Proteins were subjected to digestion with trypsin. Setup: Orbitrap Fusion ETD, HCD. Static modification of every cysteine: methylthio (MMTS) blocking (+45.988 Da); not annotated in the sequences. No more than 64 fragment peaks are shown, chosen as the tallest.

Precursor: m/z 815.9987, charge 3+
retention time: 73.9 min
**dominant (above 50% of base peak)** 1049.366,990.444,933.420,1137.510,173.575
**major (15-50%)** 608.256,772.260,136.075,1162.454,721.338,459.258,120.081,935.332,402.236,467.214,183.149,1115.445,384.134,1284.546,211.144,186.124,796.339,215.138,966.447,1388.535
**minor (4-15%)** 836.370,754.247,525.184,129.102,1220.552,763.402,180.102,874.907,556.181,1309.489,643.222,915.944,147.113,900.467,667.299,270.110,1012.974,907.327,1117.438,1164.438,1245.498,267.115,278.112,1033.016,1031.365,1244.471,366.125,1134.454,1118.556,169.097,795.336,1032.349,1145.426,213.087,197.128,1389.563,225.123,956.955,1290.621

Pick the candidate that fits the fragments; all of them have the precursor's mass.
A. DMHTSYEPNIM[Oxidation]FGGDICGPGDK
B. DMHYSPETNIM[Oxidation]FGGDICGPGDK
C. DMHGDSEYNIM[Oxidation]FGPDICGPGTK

Choice C, DMHGDSEYNIM[Oxidation]FGPDICGPGTK.

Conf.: 0.99
Ion assignments:
imm. F 120.081
y1-H2O 129.102
imm. Y 136.075
y1 147.113
internal PD 213.087
internal GPD 270.110
internal YN 278.112
b3-H2O 366.125
b3 384.134
y4 402.236
y5 459.258
y9 2+ 467.214
b9 2+ 525.184
b5 556.181
y6 608.256
b6 643.222
y7 721.338
b7-H2O 754.247
b7 772.260
y8 836.370
a8 907.327
y9 933.420
b8 935.332
y10 990.444
b9-H2O 1031.365
b9-NH3 1032.349
b9 1049.366
a10 1134.454
y11 1137.510
b10-NH3 1145.426
b10 1162.454
y12-CH4SO 1220.552
y12 1284.546
b11 1309.489